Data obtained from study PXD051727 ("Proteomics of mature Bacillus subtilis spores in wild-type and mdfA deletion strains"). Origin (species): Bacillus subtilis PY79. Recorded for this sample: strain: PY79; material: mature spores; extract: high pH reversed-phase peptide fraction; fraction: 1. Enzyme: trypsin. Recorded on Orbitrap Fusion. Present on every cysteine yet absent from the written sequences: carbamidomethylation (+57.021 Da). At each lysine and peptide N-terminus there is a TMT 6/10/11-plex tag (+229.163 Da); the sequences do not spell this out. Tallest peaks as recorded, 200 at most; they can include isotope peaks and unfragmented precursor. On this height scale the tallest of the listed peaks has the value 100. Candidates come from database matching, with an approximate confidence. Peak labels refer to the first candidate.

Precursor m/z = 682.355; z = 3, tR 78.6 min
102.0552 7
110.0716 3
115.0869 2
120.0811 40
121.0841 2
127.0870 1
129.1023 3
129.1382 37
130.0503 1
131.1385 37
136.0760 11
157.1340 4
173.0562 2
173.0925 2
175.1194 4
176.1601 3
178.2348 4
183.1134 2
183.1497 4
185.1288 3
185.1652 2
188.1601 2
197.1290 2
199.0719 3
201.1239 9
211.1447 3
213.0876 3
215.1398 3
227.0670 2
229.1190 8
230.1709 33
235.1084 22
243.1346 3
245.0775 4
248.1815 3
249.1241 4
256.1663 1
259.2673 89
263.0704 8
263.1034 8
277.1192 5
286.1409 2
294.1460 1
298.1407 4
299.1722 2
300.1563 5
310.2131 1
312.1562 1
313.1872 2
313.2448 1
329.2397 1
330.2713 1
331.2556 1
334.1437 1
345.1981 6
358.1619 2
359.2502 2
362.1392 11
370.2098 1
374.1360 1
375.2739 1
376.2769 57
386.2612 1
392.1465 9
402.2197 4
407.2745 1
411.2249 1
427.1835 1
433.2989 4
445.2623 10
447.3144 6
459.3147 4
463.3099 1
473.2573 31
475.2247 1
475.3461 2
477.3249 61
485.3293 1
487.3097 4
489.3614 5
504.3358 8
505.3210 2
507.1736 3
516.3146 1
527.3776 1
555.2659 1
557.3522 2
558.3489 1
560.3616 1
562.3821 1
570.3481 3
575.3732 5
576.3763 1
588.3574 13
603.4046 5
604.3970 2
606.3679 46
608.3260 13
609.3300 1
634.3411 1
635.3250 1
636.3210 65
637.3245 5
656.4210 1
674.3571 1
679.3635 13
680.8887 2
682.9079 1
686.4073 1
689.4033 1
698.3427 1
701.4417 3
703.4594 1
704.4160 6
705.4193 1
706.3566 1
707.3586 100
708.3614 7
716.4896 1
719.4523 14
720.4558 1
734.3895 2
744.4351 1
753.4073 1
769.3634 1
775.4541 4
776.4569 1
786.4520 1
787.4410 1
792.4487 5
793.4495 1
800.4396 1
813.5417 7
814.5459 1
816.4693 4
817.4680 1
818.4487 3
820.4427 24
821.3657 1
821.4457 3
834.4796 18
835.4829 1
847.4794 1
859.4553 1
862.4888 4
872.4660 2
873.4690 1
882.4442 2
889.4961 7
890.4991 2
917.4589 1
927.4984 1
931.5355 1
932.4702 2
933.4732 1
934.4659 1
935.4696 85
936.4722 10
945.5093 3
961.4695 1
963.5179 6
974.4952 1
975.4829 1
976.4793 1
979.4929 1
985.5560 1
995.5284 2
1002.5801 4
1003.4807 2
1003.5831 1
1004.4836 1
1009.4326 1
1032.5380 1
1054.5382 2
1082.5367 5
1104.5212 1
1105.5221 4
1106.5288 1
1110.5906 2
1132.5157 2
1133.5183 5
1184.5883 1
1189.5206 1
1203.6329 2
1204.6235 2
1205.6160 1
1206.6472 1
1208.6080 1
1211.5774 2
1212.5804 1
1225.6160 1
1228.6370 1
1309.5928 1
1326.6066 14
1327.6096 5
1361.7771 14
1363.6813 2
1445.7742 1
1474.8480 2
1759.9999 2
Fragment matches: y1 +K 376.2769, y2 +T 477.3249, y3 +E 606.3679, y4 +L 719.4523, y5 +D 834.4796, y6 +E 963.5179, y7 +F 1110.5906, y8 +D 1225.6160, b1 +D 345.1981, b2 +G 402.2197, b3 +A 473.2573, b4 +Y 636.3210, b5 +A 707.3586, b6 +I 820.4427, b7 +D 935.4696, b8 +F 1082.5367, b9 +E 1211.5774, b10 +D 1326.6066, y1-NH3 359.2502, y2-H2O 459.3147, y3-H2O 588.3574, y4-H2O 701.4417, y5-H2O 816.4693, y6-H2O 945.5093, b7-H2O 917.4589, a3 445.2623, a4 608.3260, a5 679.3635, a6 792.4487, a8 1054.5382, internal AI-CO 157.1340, internal AI 185.1288, internal ID-CO 201.1239, internal LE-CO 215.1398, internal ED-H2O 227.0670, internal ID 229.1190, internal AY 235.1084, internal LE 243.1346, internal ED 245.0775, internal FE-CO 249.1241, internal DF 263.1034, internal FE 277.1192, internal AID 300.1563, internal EDL 358.1619, internal DFE-H2O 374.1360, internal DFE 392.1465, internal DFED 507.1736, imm(E) 102.0552, imm(F) 120.0811, imm(Y) 136.0760, tag ion 230.1709, reporter ion 129.1382, reporter ion 131.1385, imm(F) M+1 121.0841, a4 M+1 609.3300, b4 M+1 637.3245, b5 M+1 708.3614, y4 M+1 720.4558, a6 M+1 793.4495, y5-H2O M+1 817.4680, b6 M+1 821.4457, y5 M+1 835.4829, b7 M+1 936.4722, b9 M+1 1212.5804, b10 M+1 1327.6096
Assignment: DGAYAIDFEDLETK
Confidence: near certain, 99%
Elemental formula: C86[13C]8H143N17[15N]2O31
Calculated monoisotopic mass: 2044.0406 Da
Explained intensity: 71%
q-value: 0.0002
Source protein: Cystathionine beta-lyase PatB (patB, Q08432)
Residues: 142-155
Order not shown by the fragments: none